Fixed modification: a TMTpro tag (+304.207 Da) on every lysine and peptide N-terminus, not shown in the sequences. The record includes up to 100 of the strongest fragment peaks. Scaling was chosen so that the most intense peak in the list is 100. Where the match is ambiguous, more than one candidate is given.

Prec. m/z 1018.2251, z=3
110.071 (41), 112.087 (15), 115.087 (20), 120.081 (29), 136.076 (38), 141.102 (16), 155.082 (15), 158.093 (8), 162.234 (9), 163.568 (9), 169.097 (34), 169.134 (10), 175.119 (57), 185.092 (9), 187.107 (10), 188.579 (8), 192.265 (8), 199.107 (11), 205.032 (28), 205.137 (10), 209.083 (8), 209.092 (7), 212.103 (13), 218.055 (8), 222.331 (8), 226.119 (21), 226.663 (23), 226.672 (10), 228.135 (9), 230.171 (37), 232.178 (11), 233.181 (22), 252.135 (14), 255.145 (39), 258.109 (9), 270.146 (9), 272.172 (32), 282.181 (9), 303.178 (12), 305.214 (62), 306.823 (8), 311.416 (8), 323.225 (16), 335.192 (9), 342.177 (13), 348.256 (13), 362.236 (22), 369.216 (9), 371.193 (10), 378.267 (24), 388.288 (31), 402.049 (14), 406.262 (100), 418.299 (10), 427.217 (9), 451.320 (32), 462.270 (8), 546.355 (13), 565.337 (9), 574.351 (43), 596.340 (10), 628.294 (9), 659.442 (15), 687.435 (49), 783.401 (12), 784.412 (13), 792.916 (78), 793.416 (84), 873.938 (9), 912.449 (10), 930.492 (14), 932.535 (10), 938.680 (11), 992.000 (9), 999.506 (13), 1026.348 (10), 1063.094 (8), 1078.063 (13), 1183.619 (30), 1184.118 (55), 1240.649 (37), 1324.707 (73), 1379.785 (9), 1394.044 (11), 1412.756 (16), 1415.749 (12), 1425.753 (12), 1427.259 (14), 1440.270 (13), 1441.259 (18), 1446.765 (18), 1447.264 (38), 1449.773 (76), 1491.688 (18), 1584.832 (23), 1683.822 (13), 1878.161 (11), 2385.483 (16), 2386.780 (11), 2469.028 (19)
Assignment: TPAIPTAVNLADSRTPAAAAAMNLASPR - 0.90
PTMs: only the fixed ones
Formula: C125[13C]7H223N37[15N]2O41S
Mass error: +2.4 ppm
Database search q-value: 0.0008
Precursor neutral mass: 3051.653 Da
Stretches of unproven order: P2-A3, P5-V8, N9-D12, S13-T15, P16-A19, A20-S26
Annotation: 112.087 -> immonium R-NH3 | 158.093 -> y1-NH3 | 175.119 -> y1 | 252.135 -> PTA-H2O internal | 255.145 -> y2-NH3 | 270.146 -> PTA internal | 272.172 -> y2 | 282.181 -> PAI internal | 305.214 -> tag ion | 342.177 -> y3-NH3 | 369.216 -> PTAV internal | 378.267 -> a1 | 406.262 -> b1 | 546.355 -> a3 | 574.351 -> b3 | 596.340 -> PTAVNL internal | 659.442 -> a4 | 687.435 -> b4 | 784.412 -> y16-NH3++ | 792.916 -> y16++ | 793.416 -> y16++ M+1 | 930.492 -> y9 | 999.506 -> y20++ | 1183.619 -> y24++ | 1184.118 -> y24++ M+1 | 1240.649 -> y13 | 1584.832 -> y16

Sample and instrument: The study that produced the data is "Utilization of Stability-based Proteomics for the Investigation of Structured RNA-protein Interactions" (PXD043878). Organism(s): Homo sapiens. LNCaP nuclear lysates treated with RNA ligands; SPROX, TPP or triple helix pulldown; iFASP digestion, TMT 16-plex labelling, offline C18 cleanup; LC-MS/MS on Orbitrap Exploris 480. Sample details: strain: LNCaP; material: nuclear lysate. The protease here was trypsin. Run on Orbitrap Exploris 480, fragmented with HCD.